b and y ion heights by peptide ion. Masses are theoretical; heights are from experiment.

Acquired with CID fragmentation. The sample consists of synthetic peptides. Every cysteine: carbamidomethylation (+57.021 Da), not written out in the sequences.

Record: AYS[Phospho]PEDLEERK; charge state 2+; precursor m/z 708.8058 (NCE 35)
235.108	5	b2
303.214	8	y2
395.209	1	y6^2
402.106	16	b3
432.257	14	y3
459.730	3	y7^2
499.159	13	b4
508.256	100	y8^2
561.299	9	y4
591.756	23	y9^2
628.201	5	b5
673.287	3	y10^2
674.383	27	y5
743.228	10	b6
789.410	15	y6
856.312	1	b7
918.453	2	y7
985.355	1	b8
1015.505	60	y8
1114.398	2	b9
1270.499	2	b10

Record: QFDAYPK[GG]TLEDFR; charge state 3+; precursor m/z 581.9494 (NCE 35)
276.134	2	b2
322.187	50	y2
340.174	17	y5^2
391.161	5	b3
437.214	11	y3
462.198	1	b4
511.767	4	y7^2
560.293	100	y8^2
566.257	42	y4
625.262	8	b5
641.825	18	y9^2
677.344	8	y10^2
679.341	20	y5
711.830	8	b11^2
722.314	2	b6
734.857	15	y11^2
780.389	28	y6
808.391	2	y12^2
1022.527	1	y7
1119.579	1	y8

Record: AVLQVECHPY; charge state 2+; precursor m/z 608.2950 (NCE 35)
279.134	7	y2
284.197	7	b3
353.137	1	y5^2
412.255	7	b4
416.193	9	y3
466.700	8	y7^2
469.232	2	b8^2
511.324	22	b5
517.758	4	b9^2
523.242	100	y8^2
572.776	5	y9^2
576.224	17	y4
640.366	9	b6
705.266	46	y5
800.397	7	b7
804.334	39	y6
932.393	22	y7
937.456	10	b8
1045.477	14	y8

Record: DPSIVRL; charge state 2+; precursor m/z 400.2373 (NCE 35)
132.102	8	y1
213.087	38	b2
288.203	16	y2
294.197	15	y5^2
300.119	25	b3
334.690	24	b6^2
342.724	27	y6^2
387.271	100	y3
413.203	8	b4
500.355	20	y4
512.271	7	b5
587.388	55	y5
668.373	18	b6

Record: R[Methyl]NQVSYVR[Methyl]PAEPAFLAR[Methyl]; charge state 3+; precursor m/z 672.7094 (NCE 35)
189.135	2	y1
260.172	1	y2
285.167	1	b2
300.167	1	b5^2
344.711	2	y6^2
373.256	6	y3
413.226	3	b3
431.233	2	b7^2
493.277	16	y9^2
512.294	3	b4
516.291	20	b8^2
520.324	4	y4
564.817	2	b9^2
578.335	4	y10^2
591.361	5	y5
599.326	9	b5
600.336	8	b10^2
627.870	7	y11^2
664.857	63	b11^2
688.414	57	y6
709.401	2	y12^2
713.383	1	b12^2
748.902	27	b13^2
752.917	13	y13^2
762.389	17	b6
802.451	15	y14^2
817.457	8	y7
822.436	44	b14^2
861.458	25	b7
866.481	19	y15^2
878.978	40	b15^2
888.494	7	y8
914.497	100	b16^2
923.502	47	y16^2
985.547	62	y9
1031.574	1	b8

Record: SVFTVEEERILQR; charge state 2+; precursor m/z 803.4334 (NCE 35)
303.178	17	y2
334.176	8	b3
407.748	31	y6^2
416.262	32	y3
435.224	26	b4
472.270	60	y7^2
529.346	75	y4
534.292	10	b5
536.791	8	y8^2
539.264	14	b9^2
586.325	26	y9^2
636.849	20	y10^2
652.348	9	b11^2
663.335	8	b6
685.447	73	y5
710.383	41	y11^2
716.378	3	b12^2
759.917	43	y12^2
814.489	37	y6
921.420	8	b8
943.532	18	y7
1072.575	2	y8
1077.521	30	b9
1171.643	13	y9
1190.605	35	b10
1272.691	7	y10
1303.689	32	b11
1431.748	100	b12

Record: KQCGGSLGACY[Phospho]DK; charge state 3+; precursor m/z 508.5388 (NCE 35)
257.161	2	b2
262.140	5	y2
309.637	2	b6^2
333.104	32	y4^2
366.179	31	b7^2
368.622	41	y5^2
394.690	23	b8^2
397.133	100	y6^2
417.191	6	b3
430.208	68	b9^2
453.675	28	y7^2
474.213	4	b4
497.191	56	y8^2
505.169	3	y3
525.702	1	y9^2
531.234	3	b5
554.212	5	y10^2
618.266	21	b6
631.738	4	b11^2
634.228	7	y11^2
665.200	81	y4
689.252	9	b12^2
698.257	2	y12^2
731.350	51	b7
736.237	25	y5
788.372	14	b8
793.259	81	y6
859.409	8	b9

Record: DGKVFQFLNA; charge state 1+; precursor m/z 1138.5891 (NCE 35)
317.182	5	y3
400.219	8	b4
464.250	1	y4
547.287	11	b5
592.309	3	y5
675.346	21	b6
739.377	7	y6
822.414	43	b7
935.499	100	b8
966.541	2	y8
1023.562	32	y9
1049.542	40	b9

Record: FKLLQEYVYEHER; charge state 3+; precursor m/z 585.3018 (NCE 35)
175.119	4	y1
221.114	2	y3^2
276.171	12	b2
304.162	3	y2
367.167	9	y5^2
389.255	5	b3
416.701	5	y6^2
441.220	11	y3
461.755	3	b7^2
498.233	7	y7^2
502.339	7	b4
511.289	3	b8^2
562.754	7	y8^2
570.263	13	y4
626.783	6	y9^2
630.397	2	b5
657.342	2	b10^2
683.325	17	y10^2
725.872	4	b11^2
733.326	28	y5
739.867	100	y11^2
759.440	5	b6
790.393	7	b12^2
803.915	4	y12^2
832.395	8	y6
922.503	7	b7
995.458	4	y7
1021.572	6	b8
1124.501	3	y8